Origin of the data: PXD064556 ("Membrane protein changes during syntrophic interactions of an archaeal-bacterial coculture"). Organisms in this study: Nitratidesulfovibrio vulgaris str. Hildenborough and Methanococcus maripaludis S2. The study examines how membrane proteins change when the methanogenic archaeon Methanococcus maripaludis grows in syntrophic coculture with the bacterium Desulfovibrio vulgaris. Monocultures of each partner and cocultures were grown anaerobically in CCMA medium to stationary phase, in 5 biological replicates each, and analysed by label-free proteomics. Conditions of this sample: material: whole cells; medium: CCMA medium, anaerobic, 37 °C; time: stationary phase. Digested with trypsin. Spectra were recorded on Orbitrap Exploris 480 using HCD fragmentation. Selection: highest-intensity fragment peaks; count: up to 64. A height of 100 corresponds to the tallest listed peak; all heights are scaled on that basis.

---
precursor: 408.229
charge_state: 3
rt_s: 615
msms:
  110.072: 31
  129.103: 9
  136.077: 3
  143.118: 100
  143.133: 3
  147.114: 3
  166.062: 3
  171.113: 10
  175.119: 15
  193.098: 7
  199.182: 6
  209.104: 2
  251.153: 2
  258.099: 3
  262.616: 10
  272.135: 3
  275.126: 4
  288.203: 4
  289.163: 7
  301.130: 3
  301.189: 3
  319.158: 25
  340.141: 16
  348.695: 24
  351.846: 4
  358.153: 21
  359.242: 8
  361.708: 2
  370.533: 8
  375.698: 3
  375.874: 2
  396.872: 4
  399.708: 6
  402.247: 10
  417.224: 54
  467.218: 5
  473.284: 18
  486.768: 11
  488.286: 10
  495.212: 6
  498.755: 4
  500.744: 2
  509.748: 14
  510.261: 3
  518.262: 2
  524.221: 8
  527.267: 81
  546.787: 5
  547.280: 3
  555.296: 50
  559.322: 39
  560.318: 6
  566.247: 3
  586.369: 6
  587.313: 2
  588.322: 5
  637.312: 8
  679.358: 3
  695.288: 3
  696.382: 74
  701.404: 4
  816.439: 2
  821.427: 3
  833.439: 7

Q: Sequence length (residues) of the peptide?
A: Peptide length = 10 residues.

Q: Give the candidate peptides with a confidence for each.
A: IHRDDIAINR [0.99]

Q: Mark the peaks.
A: y9^2 555.296, imm. H 110.072, b5^2 319.158, y4 473.284, y1 175.119, y8^2 486.768, y3 402.247, y9^3 370.533, b5 637.312, internal HRDD 524.221, y2 289.163, y7-H2O^2 399.708, y5 586.369, y9-NH3^2 546.787, y6 701.404, b6^2 375.698, y2-NH3 272.135, b7 821.427, b2 251.153
Probably co-isolated: GIGYHHAEALR/3 at m/z 408.55, with b2 171.113, y2 288.203, y3 359.242, y4 488.286, y5 559.322, y6 696.382, y7 833.439